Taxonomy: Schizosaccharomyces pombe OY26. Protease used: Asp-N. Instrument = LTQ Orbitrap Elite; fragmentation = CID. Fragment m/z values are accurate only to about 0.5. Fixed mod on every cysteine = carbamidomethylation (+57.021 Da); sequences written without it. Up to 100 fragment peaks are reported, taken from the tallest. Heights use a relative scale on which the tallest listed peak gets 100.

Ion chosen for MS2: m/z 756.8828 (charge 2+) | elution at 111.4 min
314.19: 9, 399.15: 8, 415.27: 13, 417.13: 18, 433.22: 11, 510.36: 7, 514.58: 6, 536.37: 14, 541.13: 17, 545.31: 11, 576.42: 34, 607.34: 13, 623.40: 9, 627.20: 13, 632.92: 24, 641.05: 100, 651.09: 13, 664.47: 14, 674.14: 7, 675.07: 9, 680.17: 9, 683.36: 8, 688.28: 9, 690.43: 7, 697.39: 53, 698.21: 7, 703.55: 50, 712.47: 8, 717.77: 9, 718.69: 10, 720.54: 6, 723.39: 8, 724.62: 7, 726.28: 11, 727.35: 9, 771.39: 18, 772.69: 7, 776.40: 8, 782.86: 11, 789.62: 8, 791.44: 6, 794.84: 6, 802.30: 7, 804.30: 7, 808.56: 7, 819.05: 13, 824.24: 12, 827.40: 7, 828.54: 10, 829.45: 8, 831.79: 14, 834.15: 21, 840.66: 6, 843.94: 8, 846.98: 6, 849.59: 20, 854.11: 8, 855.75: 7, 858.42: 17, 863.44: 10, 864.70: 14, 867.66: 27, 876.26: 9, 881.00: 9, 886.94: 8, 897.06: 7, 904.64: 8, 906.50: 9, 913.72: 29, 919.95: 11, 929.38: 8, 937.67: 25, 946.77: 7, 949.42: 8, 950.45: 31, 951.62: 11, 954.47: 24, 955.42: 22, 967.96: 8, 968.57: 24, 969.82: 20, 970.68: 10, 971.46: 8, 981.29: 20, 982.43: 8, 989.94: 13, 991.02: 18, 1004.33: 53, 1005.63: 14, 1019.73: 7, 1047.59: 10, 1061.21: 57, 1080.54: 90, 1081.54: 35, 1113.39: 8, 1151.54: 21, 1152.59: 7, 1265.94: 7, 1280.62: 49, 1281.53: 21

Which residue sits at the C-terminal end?
Threonine, written T.

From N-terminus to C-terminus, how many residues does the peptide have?
Its length is 13 residues.

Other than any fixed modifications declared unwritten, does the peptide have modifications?
Modifications to report: none.

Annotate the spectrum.
433.22 = y4; 968.57 = y9; 417.13 = b3; 545.31 = b4; 771.39 = b6; 1080.54 = b9; 1151.54 = b10; 576.42 = b10 2+; 1280.62 = b11; 641.05 = b11 2+; 697.39 = b12 2+; 415.27 = y4-H2O; 399.15 = b3-H2O; 1081.54 = b9 13C; 1152.59 = b10 13C; 1281.53 = b11 13C

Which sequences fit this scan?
{"DDWKPEPLVAELT": "99%"}

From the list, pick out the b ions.
b3, b4, b6, b9, b10, b11 and b12.

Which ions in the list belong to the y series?
y4 and y9.